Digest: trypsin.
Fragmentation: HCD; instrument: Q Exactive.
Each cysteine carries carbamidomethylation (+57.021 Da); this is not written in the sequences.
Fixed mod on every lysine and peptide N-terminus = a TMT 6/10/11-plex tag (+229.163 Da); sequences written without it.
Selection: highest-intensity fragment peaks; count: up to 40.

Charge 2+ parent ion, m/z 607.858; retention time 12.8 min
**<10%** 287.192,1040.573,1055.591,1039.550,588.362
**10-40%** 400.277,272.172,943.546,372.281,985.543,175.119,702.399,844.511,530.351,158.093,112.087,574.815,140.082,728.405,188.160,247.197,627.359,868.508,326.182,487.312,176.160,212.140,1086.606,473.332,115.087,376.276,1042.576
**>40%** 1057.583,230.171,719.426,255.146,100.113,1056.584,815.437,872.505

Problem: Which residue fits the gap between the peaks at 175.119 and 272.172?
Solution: Observed 97.053, residue mass 97.053, matched to proline (P).

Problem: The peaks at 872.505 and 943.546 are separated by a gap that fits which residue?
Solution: Here the gap is 71.041, a match for alanine (A) with its residue mass of 71.037.

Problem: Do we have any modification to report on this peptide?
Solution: Negative.

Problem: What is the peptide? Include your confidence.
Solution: AVCVGRAPR
Match confidence: strong

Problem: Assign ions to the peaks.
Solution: 112.087 imm. R-17, 158.093 y1-17, 175.119 y1, 230.171 whole tag, 255.146 y2-17, 272.172 y2, 326.182 y3-17, 372.281 a2, 400.277 b2, 815.437 y7, 872.505 b6, 943.546 b7, 1040.573 b8

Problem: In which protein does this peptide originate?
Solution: Profilin-3 (PFN3, P60673), residues 97 to 105.

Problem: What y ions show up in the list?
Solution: y1, y2 and y7.

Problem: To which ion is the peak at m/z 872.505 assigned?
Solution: m/z 872.505 is b6: the first 6 residues (AVCVGR), charge 1+.

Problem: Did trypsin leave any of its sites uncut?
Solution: 1, after R6.